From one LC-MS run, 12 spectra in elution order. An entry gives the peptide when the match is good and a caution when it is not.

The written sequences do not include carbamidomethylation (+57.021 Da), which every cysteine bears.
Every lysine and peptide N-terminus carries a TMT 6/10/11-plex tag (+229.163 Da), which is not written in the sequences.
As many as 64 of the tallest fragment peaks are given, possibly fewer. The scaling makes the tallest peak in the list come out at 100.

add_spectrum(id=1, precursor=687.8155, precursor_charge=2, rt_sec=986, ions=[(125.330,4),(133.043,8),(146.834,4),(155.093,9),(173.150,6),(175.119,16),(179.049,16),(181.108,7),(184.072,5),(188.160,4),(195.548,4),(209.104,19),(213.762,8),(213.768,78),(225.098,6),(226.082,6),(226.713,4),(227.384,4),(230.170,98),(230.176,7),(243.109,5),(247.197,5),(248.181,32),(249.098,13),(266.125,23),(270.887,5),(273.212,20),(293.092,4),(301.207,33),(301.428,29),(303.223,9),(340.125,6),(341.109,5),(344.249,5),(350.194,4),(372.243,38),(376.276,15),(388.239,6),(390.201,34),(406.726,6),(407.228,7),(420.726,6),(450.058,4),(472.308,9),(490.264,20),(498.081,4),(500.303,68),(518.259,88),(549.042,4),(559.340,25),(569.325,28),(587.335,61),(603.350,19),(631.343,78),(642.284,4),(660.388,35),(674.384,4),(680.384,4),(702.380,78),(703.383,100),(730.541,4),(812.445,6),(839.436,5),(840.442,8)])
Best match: CQIAHQNNC picked at isotope +1 - 95%
Modifications: only the fixed ones | Observed mass: 1373.616 Da (M+1 peak)
Fragment matches:
mz,ion
133.043,imm(C(cam))
179.049,y1
230.170,whole tag
293.092,y2
390.201,b1
490.264,a2
518.259,b2
603.350,a3
631.343,b3
674.384,a4
702.380,b4
703.383,b4 13C
839.436,b5
840.442,b5 13C

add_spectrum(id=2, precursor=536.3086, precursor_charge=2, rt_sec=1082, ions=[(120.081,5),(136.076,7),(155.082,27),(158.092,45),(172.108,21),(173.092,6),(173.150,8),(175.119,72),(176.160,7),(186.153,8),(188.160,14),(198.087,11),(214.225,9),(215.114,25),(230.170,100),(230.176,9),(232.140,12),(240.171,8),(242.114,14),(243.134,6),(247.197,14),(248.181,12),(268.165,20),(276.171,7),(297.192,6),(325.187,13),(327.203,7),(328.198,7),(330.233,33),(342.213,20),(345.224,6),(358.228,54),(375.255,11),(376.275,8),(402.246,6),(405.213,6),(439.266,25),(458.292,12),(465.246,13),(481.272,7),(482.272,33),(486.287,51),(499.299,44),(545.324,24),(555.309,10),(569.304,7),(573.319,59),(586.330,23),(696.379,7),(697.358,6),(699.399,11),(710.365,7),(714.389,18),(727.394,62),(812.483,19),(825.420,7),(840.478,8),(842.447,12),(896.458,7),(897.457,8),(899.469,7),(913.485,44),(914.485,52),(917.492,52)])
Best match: QQSPGLGR - 99%
Modifications: only the fixed ones | Error: -0.8 ppm | Observed mass: 1070.603 Da
Fragment matches:
mz,ion
155.082,int PG
158.092,y1-NH3
175.119,y1
215.114,y2-NH3
230.170,whole tag
232.140,y2
242.114,int SPG
268.165,int PGL
325.187,int PGLG
328.198,y3-NH3
330.233,a1
345.224,y3
358.228,b1
402.246,y4
458.292,a2
482.272,y5-NH3
486.287,b2
499.299,y5
545.324,a3
555.309,b3-H2O
569.304,y6-NH3
573.319,b3
586.330,y6
696.379,y7-H2O
697.358,y7-NH3
699.399,a5
710.365,b5-NH3
714.389,y7
727.394,b5
812.483,a6
840.478,b6

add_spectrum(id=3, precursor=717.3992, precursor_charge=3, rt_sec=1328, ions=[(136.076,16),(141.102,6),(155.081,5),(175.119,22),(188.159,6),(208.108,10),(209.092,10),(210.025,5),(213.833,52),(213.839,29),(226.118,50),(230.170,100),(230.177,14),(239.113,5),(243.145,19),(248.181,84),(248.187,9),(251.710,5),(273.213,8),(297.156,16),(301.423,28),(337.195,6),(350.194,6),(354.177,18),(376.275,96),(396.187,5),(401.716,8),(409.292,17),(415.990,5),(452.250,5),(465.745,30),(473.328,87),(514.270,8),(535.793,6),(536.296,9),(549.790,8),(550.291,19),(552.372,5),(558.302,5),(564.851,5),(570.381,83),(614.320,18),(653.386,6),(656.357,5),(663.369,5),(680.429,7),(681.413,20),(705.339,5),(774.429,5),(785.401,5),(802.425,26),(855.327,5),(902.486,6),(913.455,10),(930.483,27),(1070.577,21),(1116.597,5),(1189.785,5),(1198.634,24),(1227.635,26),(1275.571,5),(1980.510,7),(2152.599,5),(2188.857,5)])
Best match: ARSEEQPAQPQQPPK picked at isotope +1 - 85%; alternatively ARSEEQPAQ[+0.9840]PQQPPK - 10%
Modifications: only the fixed ones | Observed mass: 2149.176 Da (M+1 peak)
Fragment matches for the leading candidate:
mz,ion
230.170,whole tag
273.213,a1
297.156,int QPA
337.195,b4++
354.177,int QPQ
376.275,y1
401.716,b5++
465.745,b6++
473.328,y2
514.270,b7++
549.790,b8++
550.291,b8++ 13C
552.372,y3-H2O
570.381,y3
656.357,b4-NH3
680.429,y4-H2O
681.413,y4-NH3
774.429,a5
785.401,b5-NH3
802.425,b5
902.486,a6
913.455,b6-NH3
930.483,b6

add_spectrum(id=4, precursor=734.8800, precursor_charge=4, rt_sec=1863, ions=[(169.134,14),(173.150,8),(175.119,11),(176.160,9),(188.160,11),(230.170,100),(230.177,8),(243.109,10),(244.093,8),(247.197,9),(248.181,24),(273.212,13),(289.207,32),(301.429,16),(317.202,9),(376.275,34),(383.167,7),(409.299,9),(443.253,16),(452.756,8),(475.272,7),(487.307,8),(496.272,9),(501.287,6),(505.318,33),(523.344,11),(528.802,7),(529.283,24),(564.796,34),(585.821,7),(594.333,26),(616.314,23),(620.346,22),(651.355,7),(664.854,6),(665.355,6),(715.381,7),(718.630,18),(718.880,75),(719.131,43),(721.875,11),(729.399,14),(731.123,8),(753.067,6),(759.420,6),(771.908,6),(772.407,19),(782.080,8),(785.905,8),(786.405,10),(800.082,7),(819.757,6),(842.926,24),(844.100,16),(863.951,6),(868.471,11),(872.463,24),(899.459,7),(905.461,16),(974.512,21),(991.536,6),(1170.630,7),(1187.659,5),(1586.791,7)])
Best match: SM[+15.9949]ESLRQDSLNQNPVSQRDEK picked at isotope +1 - 98%
Modifications: oxidation on M2 | Observed mass: 2935.491 Da (M+1 peak)
Fragment matches:
mz,ion
230.170,whole tag
289.207,a1
317.202,b1
376.275,y1
452.756,y5++
487.307,y2-H2O
496.272,y6++
505.318,y2
529.283,b3-CH4SO
585.821,y8-NH3++
594.333,y8++
616.314,b4-CH4SO
620.346,y3
651.355,y9++
715.381,y10++
718.630,p-CH4SO++++
718.880,p-CH4SO++++ 13C
719.131,p-CH4SO++++ 13C2
729.399,b5-CH4SO
759.420,y4-NH3
772.407,y11++
863.951,y13-NH3++
872.463,y13++
974.512,y6-NH3
991.536,y6
1170.630,y8-NH3
1187.659,y8

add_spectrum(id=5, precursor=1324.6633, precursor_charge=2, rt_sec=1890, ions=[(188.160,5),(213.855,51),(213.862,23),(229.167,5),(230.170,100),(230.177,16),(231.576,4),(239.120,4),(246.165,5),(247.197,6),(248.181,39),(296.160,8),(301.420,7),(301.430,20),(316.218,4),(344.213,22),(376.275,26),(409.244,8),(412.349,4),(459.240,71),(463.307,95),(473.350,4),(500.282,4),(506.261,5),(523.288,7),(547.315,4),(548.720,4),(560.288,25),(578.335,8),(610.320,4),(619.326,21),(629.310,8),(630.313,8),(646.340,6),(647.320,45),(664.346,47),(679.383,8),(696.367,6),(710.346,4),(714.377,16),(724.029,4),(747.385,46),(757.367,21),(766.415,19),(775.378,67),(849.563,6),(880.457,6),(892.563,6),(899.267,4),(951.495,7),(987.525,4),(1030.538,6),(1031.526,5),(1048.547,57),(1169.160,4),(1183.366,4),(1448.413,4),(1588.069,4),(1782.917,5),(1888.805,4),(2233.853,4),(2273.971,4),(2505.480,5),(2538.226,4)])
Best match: NDTSQPPTLNSSQPANSTDSK picked at isotope +1 - 75%; alternatively NDTSQPPTLN[+0.9840]SSQPANSTDSK - 15%; alternatively NDTSQPPTLNSSQ[+0.9840]PANSTDSK - 10%
Observed mass: 2647.312 Da (M+1 peak)
Fragment matches for the leading candidate:
mz,ion
230.170,whole tag
296.160,int PPT
316.218,a1
344.213,b1
376.275,y1
409.244,int PPTL
459.240,b2
463.307,y2
523.288,int PPTLN
560.288,b3
578.335,y3
610.320,int PPTLNS
619.326,a4
629.310,b4-H2O
630.313,b4-H2O 13C
647.320,b4
679.383,y4
747.385,a5
757.367,b5-H2O
766.415,y5
775.378,b5
880.457,y6
951.495,y7
1030.538,y8-H2O
1031.526,y8-NH3
1048.547,y8

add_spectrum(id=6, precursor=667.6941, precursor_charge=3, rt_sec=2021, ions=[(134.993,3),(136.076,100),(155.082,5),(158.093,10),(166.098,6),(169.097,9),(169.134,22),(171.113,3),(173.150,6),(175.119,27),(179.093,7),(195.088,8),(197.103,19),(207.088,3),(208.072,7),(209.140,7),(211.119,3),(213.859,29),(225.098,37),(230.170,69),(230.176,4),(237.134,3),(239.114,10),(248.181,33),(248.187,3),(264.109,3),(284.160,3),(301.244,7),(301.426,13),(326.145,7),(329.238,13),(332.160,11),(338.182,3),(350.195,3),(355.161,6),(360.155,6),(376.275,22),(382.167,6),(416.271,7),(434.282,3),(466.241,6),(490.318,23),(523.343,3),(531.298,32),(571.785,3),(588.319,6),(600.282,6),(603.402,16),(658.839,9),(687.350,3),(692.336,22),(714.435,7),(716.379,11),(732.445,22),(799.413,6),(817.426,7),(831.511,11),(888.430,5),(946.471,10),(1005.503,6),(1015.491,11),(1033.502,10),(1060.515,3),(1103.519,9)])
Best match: VSN[+0.9840]GQTESHVELNK - 99%
Modifications: deamidation on N3 | Error: +1.2 ppm | Observed mass: 2000.060 Da
Fragment matches:
mz,ion
230.170,whole tag
301.244,a1
329.238,b1
376.275,y1
416.271,b2
490.318,y2
531.298,b3
588.319,b4
603.402,y3
714.435,y4-H2O
716.379,b5
732.445,y4
799.413,b6-H2O
817.426,b6
831.511,y5
946.471,b7
1005.503,a8
1015.491,b8-H2O
1033.502,b8

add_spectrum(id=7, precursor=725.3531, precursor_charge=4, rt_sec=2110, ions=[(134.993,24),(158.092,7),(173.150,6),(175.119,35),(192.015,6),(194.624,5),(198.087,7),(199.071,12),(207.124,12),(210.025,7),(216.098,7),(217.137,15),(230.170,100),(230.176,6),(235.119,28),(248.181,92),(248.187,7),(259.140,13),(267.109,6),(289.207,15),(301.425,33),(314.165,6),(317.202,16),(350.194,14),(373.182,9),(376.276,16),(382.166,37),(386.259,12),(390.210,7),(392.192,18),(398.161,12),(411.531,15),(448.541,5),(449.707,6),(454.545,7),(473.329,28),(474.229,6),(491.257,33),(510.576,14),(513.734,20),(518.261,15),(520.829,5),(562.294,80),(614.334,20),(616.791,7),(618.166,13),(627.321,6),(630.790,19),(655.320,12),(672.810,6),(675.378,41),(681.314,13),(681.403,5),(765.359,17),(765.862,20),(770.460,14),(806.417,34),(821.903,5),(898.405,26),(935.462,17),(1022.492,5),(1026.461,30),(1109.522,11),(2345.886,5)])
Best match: AGCHQDQPHTVSIQSSEMIATNTR picked at isotope +1 - 98%
Modifications: only the fixed ones | Observed mass: 2897.383 Da (M+1 peak)
Fragment matches:
mz,ion
158.092,y1-NH3
175.119,y1
198.087,int QS-H2O
207.124,int PH-CO
216.098,int QS
230.170,whole tag
235.119,int PH
259.140,y2-NH3
373.182,y3-NH3
390.210,y3
392.192,b5++
449.707,b6++
454.545,b10+++
474.229,y4-NH3
491.257,y4
513.734,b7++
518.261,b3
562.294,y5
627.321,a4
630.790,b9++
655.320,b4
675.378,y6
681.314,b10++
765.359,b5-H2O
806.417,y7
821.903,b13-H2O++
898.405,b6
935.462,y8
1022.492,y9
1026.461,b7
1109.522,y10

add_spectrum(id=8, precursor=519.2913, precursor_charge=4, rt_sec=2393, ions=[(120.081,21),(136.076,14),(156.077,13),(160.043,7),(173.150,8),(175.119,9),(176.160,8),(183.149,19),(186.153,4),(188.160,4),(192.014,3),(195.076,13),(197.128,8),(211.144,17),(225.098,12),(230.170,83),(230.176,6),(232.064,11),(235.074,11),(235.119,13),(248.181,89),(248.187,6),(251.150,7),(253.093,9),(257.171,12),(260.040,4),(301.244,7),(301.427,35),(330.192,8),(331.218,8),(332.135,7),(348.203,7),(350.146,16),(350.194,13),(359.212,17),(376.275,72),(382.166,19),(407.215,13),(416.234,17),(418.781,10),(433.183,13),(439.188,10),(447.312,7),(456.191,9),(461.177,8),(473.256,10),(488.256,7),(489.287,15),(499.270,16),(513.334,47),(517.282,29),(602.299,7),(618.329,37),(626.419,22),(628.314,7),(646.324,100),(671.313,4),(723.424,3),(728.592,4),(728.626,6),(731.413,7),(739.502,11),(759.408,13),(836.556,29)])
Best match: EGTEIEPDHPILHK picked at isotope +1 - 99%
Modifications: only the fixed ones | Observed mass: 2073.136 Da (M+1 peak)
Fragment matches:
mz,ion
230.170,whole tag
257.171,y2++
331.218,a1
348.203,int HPI
350.146,int PDH
359.212,b1
376.275,y1
416.234,b2
418.781,y5++
489.287,a3
499.270,b3-H2O
513.334,y2
517.282,b3
618.329,a4
626.419,y3
628.314,b4-H2O
646.324,b4
731.413,a5
739.502,y4
759.408,b5
836.556,y5

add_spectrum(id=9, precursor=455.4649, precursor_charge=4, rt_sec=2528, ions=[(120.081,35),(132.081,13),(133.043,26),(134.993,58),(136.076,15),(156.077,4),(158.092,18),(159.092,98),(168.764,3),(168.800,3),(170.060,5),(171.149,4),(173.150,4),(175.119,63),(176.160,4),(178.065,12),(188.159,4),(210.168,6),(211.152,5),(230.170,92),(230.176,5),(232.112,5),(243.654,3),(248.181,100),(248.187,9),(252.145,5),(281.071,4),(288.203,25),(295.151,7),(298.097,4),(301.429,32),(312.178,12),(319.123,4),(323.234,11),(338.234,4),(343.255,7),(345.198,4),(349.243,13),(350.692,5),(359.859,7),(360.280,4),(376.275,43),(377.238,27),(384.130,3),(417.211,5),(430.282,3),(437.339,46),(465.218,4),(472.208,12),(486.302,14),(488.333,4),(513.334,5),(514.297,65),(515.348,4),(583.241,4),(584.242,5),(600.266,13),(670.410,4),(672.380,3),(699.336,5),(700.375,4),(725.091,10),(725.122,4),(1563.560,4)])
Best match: FHWCCVVQCHR picked at isotope +1 - 99%
Modifications: only the fixed ones | Observed mass: 1817.830 Da (M+1 peak)
Fragment matches:
mz,ion
120.081,imm(F)
133.043,imm(C(cam))
158.092,y1-NH3
159.092,imm(W)
175.119,y1
230.170,whole tag
295.151,y2-NH3
312.178,y2
349.243,a1
350.692,b3++
377.238,b1
472.208,y3
486.302,a2
514.297,b2
583.241,y4-NH3
584.242,y4-NH3 13C
600.266,y4
672.380,a3
699.336,y5
700.375,b3

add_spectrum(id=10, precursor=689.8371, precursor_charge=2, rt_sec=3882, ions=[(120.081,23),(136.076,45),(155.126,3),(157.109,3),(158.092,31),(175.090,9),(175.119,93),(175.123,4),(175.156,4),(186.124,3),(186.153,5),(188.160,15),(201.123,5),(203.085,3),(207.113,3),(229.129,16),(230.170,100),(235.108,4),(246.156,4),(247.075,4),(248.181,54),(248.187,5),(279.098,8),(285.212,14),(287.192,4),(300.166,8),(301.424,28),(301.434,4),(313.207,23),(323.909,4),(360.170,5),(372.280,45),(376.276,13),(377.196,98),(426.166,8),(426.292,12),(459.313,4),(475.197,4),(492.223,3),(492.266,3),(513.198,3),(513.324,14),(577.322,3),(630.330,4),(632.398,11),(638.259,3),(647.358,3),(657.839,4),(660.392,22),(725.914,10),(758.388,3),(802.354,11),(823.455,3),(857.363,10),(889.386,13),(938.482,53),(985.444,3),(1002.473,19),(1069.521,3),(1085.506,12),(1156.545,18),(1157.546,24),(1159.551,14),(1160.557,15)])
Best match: M[+15.9949]ISFYDMAR - 99%
Modifications: oxidation on M1 | Error: -2.0 ppm | Observed mass: 1377.660 Da | Cleavage: one end was not made by the enzyme
Fragment matches:
mz,ion
120.081,imm(F)
136.076,imm(Y)
157.109,y1-H2O
158.092,y1-NH3
175.119,y1
229.129,y2-NH3
230.170,whole tag
246.156,y2
360.170,y3-NH3
377.196,y3
426.166,int FYD
426.292,b2-CH4SO
475.197,y4-NH3
492.223,y4
513.198,int SFYD
513.324,b3-CH4SO
577.322,b3
638.259,y5-NH3
657.839,p-CH4SO++
660.392,b4-CH4SO
802.354,y6
823.455,b5-CH4SO
889.386,y7
938.482,b6-CH4SO
985.444,y8-NH3
1002.473,b6
1069.521,b7-CH4SO

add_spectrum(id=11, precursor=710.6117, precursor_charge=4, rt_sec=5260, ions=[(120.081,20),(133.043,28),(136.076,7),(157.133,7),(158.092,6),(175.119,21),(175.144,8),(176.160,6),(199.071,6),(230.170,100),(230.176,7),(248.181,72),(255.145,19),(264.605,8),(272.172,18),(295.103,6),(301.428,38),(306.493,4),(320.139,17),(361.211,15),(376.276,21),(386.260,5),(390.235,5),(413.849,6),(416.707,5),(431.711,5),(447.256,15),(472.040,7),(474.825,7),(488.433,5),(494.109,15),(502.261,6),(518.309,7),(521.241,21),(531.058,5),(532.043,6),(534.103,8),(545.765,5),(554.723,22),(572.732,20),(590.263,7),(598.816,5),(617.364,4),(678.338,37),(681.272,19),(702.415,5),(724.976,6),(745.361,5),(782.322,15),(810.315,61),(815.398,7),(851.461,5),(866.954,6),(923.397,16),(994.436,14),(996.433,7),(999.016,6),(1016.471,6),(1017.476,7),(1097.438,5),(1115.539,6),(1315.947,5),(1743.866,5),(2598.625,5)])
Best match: MCCELALCKVVNSHCVFPR picked at isotope +1 - 99%
Modifications: only the fixed ones | Observed mass: 2838.418 Da (M+1 peak)
Fragment matches:
mz,ion
120.081,imm(F)
133.043,imm(C(cam))
158.092,y1-NH3
175.119,y1
230.170,whole tag
255.145,y2-NH3
272.172,y2
361.211,b1
518.309,y4
521.241,b2
617.364,int CKV
678.338,y5
681.272,b3
702.415,int ALCK
782.322,a4
810.315,b4
815.398,y6
923.397,b5
994.436,b6
1016.471,y8
1017.476,y8 13C
1115.539,y9

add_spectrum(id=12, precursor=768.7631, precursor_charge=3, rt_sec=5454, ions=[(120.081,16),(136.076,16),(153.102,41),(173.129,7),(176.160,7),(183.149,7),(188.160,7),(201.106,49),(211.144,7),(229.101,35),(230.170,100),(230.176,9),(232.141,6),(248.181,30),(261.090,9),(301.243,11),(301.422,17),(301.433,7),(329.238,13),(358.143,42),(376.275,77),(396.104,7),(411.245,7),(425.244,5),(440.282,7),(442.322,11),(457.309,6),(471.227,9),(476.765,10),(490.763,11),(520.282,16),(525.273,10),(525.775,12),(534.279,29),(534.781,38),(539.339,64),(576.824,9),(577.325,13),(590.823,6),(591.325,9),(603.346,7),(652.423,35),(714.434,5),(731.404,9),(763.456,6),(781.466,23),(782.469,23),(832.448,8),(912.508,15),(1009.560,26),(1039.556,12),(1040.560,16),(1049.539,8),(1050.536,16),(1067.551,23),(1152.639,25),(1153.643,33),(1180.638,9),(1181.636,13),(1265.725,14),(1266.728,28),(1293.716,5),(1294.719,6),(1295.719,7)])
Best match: ARYQTMSILPMELYK picked at isotope +2 - 99%
Modifications: only the fixed ones | Observed mass: 2303.267 Da (M+2 peak)
Fragment matches:
mz,ion
136.076,imm(Y)
230.170,whole tag
358.143,int PME
376.275,y1
425.244,b5++
440.282,b2-NH3
457.309,b2
471.227,int LPME
490.763,b6++
525.273,b7-H2O++
525.775,b7-H2O++ 13C
534.279,b7++
534.781,b7++ 13C
539.339,y2
590.823,b8++
591.325,b8++ 13C
603.346,b3-NH3
652.423,y3
731.404,b4-NH3
763.456,y4-H2O
781.466,y4
782.469,y4 13C
832.448,b5-NH3
912.508,y5
1009.560,y6
1039.556,a7
1040.560,a7 13C
1049.539,b7-H2O
1050.536,b7-H2O 13C
1067.551,b7
1152.639,a8
1153.643,a8 13C
1180.638,b8
1181.636,b8 13C
1265.725,a9
1266.728,a9 13C
1293.716,b9
1294.719,b9 13C
1295.719,b9 13C2

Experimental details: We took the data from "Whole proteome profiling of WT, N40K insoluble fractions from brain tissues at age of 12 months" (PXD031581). Taxonomy: Mus musculus. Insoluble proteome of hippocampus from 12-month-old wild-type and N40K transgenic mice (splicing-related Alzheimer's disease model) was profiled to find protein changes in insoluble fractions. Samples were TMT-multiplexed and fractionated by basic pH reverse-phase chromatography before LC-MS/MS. Sample conditions: run type: fraction series; material: hippocampus; time: 12 months of age; extract: RIPA-insoluble fraction (8 M urea, 2% SDS); tmt mix: wild type and N40K transgenic; fraction: 29. The protease used was trypsin. Spectra were recorded on Q Exactive HF using HCD fragmentation.